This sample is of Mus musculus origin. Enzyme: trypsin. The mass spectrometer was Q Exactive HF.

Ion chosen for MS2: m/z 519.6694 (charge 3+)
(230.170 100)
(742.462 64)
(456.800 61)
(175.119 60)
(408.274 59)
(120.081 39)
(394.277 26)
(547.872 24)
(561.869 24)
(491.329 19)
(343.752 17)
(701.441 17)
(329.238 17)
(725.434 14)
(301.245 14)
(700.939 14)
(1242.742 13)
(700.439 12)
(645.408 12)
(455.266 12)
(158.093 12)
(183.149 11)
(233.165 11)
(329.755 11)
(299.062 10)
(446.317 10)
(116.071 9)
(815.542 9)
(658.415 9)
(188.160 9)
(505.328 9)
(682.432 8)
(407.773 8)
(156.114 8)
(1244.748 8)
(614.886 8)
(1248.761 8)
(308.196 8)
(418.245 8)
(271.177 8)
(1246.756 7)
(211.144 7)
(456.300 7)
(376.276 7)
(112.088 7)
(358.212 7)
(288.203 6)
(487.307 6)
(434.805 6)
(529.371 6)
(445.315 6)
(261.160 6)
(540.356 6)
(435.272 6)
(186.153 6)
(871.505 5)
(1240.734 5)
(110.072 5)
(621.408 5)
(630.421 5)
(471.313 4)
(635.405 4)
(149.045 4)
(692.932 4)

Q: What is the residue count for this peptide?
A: It contains 9 residues.

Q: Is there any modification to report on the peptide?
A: Modified: yes (a TMT 6/10/11-plex tag on the N-terminus and a TMT 6/10/11-plex tag on K2).

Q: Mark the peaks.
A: R-NH3 immonium (112.088), F immonium (120.081), y1-NH3 (158.093), y1 (175.119), PI-CO internal (183.149), PI internal (211.144), whole tag (230.170), IF-CO internal (233.165), IF internal (261.160), y2-NH3 (271.177), y2 (288.203), a1 (301.245), PPI internal (308.196), b1 (329.238), b2 2+ (343.752), PIF internal (358.212), b3 2+ (408.274), y3-NH3 (418.245), y3 (435.272), PPIF internal (455.266), b4 2+ (456.800), K[+229.1629]E internal (487.307), b5 2+ (505.328), b6 2+ (561.869), y8 2+ (614.886), b7 2+ (635.405), y5 (645.408), y6-NH3 (725.434), y6 (742.462), b3 (815.542), y7 (871.505)

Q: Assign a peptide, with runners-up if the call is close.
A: [+229.1629]-VK[+229.1629]EPPIFIR - almost certain, 99%

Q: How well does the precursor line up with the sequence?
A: Since the calculated m/z is 519.6691, the error works out to +0.5 ppm.